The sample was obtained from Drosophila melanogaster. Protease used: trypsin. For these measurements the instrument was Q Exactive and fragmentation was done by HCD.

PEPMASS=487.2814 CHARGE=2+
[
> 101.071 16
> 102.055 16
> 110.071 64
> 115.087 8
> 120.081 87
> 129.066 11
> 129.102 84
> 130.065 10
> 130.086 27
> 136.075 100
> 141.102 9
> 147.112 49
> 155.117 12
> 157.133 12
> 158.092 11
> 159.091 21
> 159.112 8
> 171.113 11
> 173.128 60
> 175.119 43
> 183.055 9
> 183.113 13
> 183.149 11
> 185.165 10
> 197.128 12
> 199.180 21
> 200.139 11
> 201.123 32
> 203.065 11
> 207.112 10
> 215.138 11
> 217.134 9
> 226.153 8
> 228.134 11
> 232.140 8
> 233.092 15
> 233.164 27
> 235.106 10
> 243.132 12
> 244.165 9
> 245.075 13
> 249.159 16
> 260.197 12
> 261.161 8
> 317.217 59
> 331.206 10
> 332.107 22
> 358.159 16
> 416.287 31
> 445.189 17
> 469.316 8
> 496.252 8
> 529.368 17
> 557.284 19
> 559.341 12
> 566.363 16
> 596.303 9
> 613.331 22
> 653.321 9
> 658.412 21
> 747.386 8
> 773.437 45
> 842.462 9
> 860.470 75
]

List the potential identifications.
LSDELVGLK (confident)

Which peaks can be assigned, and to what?
imm E	102.055
y1-H2O	129.102
y1-NH3	130.086
y1	147.112
a2	173.128
b2-H2O	183.113
b2	201.123
y2	260.197
y3	317.217
int. SDE	332.107
int. DEL	358.159
y4	416.287
b4	445.189
y5	529.368
y6	658.412
y7	773.437
y8-H2O	842.462
y8	860.470

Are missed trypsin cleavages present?
Zero missed sites.

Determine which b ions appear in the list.
b2 and b4.

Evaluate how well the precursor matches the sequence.
The m/z calculates to 487.2819, so the error is -0.9 ppm.

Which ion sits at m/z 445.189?
At m/z 445.189 the ion is b4, which denotes the first 4 residues (LSDE), charge 1+.